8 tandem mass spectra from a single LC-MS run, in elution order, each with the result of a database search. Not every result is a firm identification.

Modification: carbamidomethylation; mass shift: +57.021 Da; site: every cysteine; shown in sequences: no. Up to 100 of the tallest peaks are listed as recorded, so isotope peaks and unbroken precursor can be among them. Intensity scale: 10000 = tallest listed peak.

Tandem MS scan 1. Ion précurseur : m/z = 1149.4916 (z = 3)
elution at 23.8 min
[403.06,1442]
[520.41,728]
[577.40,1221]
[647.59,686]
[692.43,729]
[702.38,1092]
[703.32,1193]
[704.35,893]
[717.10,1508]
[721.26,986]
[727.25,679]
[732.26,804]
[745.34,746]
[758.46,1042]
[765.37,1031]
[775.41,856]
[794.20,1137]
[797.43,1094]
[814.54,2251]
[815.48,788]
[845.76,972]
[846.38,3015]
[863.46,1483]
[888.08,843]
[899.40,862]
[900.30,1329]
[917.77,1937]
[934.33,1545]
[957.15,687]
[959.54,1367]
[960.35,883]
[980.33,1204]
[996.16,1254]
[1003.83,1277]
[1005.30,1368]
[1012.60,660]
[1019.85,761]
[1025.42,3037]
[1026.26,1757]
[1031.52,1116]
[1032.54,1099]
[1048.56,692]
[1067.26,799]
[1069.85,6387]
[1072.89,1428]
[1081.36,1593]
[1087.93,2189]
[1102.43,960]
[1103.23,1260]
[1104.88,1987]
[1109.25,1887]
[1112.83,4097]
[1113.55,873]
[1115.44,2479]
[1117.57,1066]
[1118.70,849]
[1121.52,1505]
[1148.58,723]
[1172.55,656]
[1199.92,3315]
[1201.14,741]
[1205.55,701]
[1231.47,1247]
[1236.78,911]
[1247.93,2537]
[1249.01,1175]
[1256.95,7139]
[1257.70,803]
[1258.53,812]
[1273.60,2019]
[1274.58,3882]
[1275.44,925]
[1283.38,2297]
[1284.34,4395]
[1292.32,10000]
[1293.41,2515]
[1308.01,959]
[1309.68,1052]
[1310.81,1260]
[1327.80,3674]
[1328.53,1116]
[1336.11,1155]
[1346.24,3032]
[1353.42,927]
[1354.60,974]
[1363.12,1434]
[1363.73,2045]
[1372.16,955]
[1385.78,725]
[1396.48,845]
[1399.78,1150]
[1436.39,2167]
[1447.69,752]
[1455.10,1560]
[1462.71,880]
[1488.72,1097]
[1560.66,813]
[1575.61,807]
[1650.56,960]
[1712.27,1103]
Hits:
1. TEYQQAAAANSSSSSGNTDSSQGEQQQQGDQQK via the M+1 peak 98%
Formula: C133H209N45O63
Order not shown by the fragments: T1-Q4, Q5-A6, S15-D19, S21-Q22, E24-Q25, G29-D30
Peak labels:
y3: 403.06
y6: 703.32
y8: 959.54
y11: 1273.60
y13: 1488.72
y14: 1575.61
y19(2+): 1025.42
y21(2+): 1112.83
y23(2+): 1199.92
y24(2+): 1256.95
y25(2+): 1292.32
y26(2+): 1327.80
y29(2+): 1462.71
b6: 721.26
b8: 863.46
b9: 934.33
b10: 1048.56
b13: 1309.68
b14: 1396.48
b23(2+): 1115.44
b26(2+): 1308.01
b27(2+): 1372.16
b28(2+): 1436.39
b32(2+): 1650.56
b7-NH3: 775.41
b10-NH3: 1031.52
b11-H2O: 1117.57
b12-NH3: 1205.55
y27(2+) or b27-H2O(2+): 1363.12
y8+i: 960.35
b11-H2O+i: 1118.70

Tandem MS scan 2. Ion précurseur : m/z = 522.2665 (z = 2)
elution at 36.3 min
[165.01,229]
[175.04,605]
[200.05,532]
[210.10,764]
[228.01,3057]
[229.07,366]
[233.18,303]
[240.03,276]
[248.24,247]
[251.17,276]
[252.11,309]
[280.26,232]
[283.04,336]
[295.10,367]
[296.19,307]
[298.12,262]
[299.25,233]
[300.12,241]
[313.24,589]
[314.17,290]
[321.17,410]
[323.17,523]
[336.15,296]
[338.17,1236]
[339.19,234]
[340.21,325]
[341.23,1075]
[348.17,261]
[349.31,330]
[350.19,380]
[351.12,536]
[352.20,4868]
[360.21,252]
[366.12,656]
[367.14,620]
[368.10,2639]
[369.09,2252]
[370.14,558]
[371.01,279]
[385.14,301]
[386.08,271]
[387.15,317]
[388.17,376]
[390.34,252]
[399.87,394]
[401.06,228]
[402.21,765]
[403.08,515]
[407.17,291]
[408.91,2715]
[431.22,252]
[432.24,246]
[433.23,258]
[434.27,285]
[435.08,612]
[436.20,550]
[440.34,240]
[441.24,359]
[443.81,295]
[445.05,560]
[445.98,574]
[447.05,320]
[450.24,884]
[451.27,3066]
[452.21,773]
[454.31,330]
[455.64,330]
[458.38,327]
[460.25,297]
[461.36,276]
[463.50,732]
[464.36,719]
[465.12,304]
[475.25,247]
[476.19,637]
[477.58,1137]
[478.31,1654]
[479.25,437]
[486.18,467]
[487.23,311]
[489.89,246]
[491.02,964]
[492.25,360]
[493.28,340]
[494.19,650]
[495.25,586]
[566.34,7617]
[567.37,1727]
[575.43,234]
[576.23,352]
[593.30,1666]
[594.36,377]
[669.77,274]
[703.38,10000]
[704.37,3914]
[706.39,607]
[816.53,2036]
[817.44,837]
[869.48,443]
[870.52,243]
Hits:
1. [Formyl]-AQIHDIYR 85%
2. something else 15%
Formula: C46H70N14O14
Order not shown by the fragments: A1-Q2
Peak labels:
y2: 338.17
y3: 451.27
y4: 566.34
y5: 703.38
y5(2+): 352.20
y6: 816.53
y6(2+): 408.91
b2: 228.01
b3: 341.23
b4: 478.31
b5: 593.30
b6: 706.39
b7: 869.48
y2-NH3: 321.17
y3-NH3: 434.27
b2-H2O: 210.10
b3-H2O: 323.17
b4-H2O: 460.25
b5-NH3: 576.23
a3: 313.24
a4: 450.24
y3+i: 452.21
b4+i: 479.25
y4+i: 567.37
b5+i: 594.36
y5+i: 704.37
y6+i: 817.44
b7+i: 870.52

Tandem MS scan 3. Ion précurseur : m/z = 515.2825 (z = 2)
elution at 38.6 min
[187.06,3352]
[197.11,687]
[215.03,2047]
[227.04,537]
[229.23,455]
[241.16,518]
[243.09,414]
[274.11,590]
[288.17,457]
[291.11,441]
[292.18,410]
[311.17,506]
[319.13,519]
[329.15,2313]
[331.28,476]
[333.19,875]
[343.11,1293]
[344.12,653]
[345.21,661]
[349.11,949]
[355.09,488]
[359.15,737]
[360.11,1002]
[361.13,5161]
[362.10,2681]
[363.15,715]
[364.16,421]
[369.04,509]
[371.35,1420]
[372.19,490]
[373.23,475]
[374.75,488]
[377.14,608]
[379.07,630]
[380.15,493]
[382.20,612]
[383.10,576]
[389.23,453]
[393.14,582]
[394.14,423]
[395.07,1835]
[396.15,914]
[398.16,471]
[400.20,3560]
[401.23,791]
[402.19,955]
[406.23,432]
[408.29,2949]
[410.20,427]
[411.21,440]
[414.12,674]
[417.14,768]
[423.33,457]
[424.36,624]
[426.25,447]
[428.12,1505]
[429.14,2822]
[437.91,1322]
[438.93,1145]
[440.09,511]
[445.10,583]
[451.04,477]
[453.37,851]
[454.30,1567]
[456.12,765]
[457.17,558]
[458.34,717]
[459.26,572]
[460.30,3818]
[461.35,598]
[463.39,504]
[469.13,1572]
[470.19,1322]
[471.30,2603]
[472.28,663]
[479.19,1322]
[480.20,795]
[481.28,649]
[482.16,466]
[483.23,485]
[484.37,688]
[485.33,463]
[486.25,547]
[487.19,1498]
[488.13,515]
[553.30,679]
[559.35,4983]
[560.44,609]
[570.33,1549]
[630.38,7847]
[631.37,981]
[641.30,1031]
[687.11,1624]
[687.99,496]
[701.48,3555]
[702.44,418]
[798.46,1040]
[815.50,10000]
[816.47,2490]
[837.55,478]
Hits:
1. DVNAAVAT[Formyl]IK 85%
2. something else 15%
Formula: C44H76N12O16
Order not shown by the fragments: D1-V2, T8-K10
Peak labels:
y3: 389.23
y4: 460.30
y5: 559.35
y6: 630.38
y7: 701.48
y8: 815.50
y8(2+): 408.29
b2: 215.03
b3: 329.15
b4: 400.20
b5: 471.30
b6: 570.33
b7: 641.30
y8-NH3: 798.46
b2-H2O: 197.11
b3-H2O: 311.17
b4-H2O: 382.20
b5-NH3: 454.30
b6-NH3: 553.30
a2: 187.06
b4+i: 401.23
y4+i: 461.35
b5+i: 472.28
y5+i: 560.44
y6+i: 631.37
y7+i: 702.44
y8+i: 816.47

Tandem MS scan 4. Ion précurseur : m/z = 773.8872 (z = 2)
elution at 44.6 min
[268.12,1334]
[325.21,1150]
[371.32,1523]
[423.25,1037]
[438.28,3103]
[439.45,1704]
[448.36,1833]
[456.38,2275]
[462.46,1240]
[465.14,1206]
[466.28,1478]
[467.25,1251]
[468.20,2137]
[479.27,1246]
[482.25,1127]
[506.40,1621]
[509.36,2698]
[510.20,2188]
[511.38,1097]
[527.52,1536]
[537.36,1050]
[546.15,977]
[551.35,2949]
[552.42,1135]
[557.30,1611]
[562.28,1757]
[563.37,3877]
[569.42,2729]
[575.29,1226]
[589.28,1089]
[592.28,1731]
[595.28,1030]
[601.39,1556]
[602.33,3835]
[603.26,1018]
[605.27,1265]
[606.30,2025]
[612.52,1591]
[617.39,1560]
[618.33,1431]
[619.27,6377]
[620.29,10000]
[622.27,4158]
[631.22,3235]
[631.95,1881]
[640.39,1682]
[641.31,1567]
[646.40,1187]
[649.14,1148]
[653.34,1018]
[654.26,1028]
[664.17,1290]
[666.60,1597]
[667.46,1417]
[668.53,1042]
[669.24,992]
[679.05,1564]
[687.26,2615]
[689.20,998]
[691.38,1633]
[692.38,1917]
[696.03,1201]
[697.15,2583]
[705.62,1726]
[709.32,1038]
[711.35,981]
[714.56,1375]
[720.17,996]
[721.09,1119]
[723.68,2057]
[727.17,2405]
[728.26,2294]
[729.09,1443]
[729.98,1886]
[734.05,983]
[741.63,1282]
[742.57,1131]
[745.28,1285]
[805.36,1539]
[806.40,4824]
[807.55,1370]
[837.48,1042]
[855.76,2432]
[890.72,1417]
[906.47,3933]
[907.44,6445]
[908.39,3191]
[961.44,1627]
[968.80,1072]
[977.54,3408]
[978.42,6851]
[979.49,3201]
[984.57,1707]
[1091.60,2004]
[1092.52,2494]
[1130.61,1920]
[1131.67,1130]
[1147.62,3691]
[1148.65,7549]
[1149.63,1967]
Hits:
1. LTAIGLATNEN[Deamidated]GESR 95%
Formula: C63H107N19O26
Order not shown by the fragments: L1-A3, G12-R15
Peak labels:
y4: 448.36
y5: 563.37
y6: 692.38
y7: 806.40
y8: 907.44
y9: 978.42
y10: 1091.60
y11: 1148.65
y12(2+): 631.22
b5: 456.38
b6: 569.42
b7: 640.39
b8: 741.63
b10: 984.57
b5-H2O: 438.28
b6-H2O: 551.35
b9-H2O: 837.48
a4: 371.32
b6-H2O+i: 552.42
y7+i: 807.55
y8+i: 908.39
y9+i: 979.49
y11+i: 1149.63

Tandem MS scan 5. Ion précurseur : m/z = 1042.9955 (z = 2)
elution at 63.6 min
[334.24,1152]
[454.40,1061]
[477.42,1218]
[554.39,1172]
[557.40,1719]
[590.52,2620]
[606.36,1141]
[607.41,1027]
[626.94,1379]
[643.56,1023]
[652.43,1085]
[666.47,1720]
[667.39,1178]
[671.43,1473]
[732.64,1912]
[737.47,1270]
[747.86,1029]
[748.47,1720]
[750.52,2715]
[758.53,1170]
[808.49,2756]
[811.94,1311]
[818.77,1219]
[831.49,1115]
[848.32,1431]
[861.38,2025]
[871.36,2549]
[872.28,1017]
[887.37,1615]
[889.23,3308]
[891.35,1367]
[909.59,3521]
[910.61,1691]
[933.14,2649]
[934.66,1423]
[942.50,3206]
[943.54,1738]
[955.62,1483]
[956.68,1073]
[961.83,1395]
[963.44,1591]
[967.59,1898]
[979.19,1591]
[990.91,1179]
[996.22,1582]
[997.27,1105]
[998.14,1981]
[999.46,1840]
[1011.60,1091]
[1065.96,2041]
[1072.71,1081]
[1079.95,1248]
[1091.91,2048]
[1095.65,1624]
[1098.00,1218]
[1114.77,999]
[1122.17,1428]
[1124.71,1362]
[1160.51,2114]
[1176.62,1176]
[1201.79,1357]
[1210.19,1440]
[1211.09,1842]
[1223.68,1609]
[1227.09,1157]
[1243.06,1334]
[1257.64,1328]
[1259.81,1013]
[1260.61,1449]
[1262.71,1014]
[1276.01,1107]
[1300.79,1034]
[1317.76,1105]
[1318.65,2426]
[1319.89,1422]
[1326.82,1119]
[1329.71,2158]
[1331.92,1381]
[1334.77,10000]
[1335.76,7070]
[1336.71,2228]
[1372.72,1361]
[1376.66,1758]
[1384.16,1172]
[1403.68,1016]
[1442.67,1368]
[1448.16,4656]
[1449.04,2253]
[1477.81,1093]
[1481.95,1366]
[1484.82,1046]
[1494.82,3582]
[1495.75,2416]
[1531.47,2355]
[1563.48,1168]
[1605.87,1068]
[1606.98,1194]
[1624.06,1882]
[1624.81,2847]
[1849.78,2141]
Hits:
1. VTFIECPNTLTAMCDIAK via the M+1 peak 95%
Formula: C89H146N22O29S3
Order not shown by the fragments: V1-T2, F3-E5, P7-L10, C14-K18
Peak labels:
y5: 606.36
y6: 737.47
y7: 808.49
y8: 909.59
y12: 1334.77
y13: 1494.82
y16(2+): 942.50
b5: 590.52
b6: 750.52
y12-NH3: 1317.76
y13-NH3: 1477.81
y14-H2O: 1605.87
b11-NH3: 1259.81
b12-H2O: 1329.71
y8+i: 910.61
y12+i: 1335.76
y13+i: 1495.75
y14-H2O+i: 1606.98

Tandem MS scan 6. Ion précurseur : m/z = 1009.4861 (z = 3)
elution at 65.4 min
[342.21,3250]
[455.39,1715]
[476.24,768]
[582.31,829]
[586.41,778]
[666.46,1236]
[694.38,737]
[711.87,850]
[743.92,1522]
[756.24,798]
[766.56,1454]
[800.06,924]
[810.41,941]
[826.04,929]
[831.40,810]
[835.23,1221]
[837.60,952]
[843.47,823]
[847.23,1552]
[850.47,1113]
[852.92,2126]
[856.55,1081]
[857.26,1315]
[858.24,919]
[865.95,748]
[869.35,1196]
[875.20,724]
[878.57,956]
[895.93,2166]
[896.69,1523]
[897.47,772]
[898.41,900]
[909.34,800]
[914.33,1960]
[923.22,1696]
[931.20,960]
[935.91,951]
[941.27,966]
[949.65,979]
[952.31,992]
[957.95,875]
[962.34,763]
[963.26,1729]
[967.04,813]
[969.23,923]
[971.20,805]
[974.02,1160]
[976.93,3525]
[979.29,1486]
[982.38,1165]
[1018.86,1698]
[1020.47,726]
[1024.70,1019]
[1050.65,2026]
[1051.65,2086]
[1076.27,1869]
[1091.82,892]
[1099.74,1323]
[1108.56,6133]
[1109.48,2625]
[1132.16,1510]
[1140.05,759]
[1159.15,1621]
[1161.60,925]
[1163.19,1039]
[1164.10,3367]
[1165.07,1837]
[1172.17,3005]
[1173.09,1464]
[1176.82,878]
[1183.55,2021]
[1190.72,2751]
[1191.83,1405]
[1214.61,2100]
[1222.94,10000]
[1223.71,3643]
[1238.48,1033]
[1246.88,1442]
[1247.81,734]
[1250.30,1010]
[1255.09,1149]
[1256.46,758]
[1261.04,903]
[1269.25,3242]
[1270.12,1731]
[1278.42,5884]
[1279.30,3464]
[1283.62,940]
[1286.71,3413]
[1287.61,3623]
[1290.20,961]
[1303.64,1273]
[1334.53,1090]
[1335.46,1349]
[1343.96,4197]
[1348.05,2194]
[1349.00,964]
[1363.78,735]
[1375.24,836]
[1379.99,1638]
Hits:
1. [Formyl]-ELALQTQDLCNNIGHHM[Oxidation]GLAAYASIGGK 40%
2. something else 60%
Peak labels:
y8: 766.56
y9: 837.60
y17(2+): 857.26
y20(2+): 1050.65
y22(2+): 1172.17
y23(2+): 1222.94
y24(2+): 1286.71
b3: 342.21
b4: 455.39
b23(2+): 1283.62
b8-H2O: 909.34
b10-NH3: 1183.55
y16(2+) or b14(2+): 800.06

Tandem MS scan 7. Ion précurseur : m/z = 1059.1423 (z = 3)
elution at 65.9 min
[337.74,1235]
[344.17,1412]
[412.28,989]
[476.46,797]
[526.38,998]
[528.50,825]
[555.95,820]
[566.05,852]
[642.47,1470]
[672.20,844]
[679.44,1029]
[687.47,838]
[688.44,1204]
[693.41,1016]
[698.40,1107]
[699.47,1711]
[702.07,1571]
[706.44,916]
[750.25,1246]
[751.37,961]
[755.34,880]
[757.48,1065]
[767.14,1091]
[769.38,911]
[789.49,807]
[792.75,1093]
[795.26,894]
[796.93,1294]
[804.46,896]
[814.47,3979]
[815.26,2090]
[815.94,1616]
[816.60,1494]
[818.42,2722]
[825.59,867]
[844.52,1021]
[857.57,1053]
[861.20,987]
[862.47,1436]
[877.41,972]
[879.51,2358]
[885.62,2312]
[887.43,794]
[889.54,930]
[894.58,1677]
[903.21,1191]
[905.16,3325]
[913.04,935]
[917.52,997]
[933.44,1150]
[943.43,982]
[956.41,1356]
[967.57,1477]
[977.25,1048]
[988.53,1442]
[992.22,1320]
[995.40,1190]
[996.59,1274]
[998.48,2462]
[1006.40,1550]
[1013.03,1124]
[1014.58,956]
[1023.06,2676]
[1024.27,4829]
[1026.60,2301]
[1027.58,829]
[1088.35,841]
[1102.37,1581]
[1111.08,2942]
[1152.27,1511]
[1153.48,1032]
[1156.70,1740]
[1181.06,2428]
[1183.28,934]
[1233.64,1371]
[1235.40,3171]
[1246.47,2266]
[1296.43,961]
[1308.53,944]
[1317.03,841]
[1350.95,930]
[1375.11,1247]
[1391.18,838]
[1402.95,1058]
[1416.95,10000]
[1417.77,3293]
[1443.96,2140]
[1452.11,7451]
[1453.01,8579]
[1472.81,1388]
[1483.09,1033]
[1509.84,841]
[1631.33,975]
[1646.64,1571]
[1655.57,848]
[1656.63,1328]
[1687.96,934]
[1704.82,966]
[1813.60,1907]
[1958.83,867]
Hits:
1. NDLSIYGPQEVDEWEDQEAAAGDEGLAPR via the M+1 peak 65%
2. NDLSLYGPQEVDEWEDQEAAAGDEGLAPR via the M+1 peak 30%
Peak labels (top candidate):
y6: 642.47
y7: 757.48
y8: 814.47
y9: 885.62
y10: 956.41
y12: 1156.70
y18: 1958.83
y23(2+): 1235.40
y24(2+): 1317.03
b6: 706.44
b9: 988.53
b21(2+): 1181.06
b27(2+): 1452.11
b4-H2O: 412.28
b5-NH3: 526.38
b6-H2O: 688.44
y26(2+) or b26(2+): 1416.95

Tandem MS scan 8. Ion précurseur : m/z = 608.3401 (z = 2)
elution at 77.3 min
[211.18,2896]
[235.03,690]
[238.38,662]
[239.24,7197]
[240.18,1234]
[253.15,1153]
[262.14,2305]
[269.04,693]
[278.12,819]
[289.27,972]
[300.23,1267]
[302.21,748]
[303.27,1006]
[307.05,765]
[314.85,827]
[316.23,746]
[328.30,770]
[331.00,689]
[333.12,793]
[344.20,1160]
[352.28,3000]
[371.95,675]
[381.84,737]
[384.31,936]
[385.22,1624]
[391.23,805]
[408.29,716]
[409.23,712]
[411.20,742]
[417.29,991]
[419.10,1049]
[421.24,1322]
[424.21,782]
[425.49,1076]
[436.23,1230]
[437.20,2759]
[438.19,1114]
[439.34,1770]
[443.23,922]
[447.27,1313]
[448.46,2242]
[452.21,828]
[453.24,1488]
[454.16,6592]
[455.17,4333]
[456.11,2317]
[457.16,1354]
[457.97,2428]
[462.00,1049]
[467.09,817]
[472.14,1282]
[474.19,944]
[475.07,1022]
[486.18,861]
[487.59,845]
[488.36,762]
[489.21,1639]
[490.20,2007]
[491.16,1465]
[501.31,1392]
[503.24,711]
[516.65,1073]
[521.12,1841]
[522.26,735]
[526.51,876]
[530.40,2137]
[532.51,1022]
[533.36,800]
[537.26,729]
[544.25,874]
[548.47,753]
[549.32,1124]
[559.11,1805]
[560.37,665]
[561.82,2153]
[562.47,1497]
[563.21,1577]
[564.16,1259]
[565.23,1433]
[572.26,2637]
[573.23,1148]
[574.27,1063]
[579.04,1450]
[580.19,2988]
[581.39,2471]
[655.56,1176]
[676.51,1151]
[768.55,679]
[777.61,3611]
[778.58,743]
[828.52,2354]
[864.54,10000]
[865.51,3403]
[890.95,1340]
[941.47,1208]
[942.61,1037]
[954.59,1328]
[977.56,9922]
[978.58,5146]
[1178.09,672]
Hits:
1. [Delta:H(2)C(2)]-VLISTDLWSR 75%
2. something else 25%
Peak labels:
y2: 262.14
y3: 448.46
y5: 676.51
y6: 777.61
y7: 864.54
y8: 977.56
b2: 239.24
b3: 352.28
b4: 439.34
b6: 655.56
b7: 768.55
b8: 954.59
b4-H2O: 421.24
a2: 211.18
y6+i: 778.58
y7+i: 865.51
y8+i: 978.58

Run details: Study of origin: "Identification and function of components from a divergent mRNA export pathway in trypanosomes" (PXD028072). Derived from Trypanosoma cruzi Dm28c. Sample details: strain: Dm28c; treatment: pull-down bait TceIF4AIII. The proteins had been digested by trypsin. The peptides were measured on LTQ Orbitrap XL ETD. MS2 resolution: low (0.5 m/z tolerance).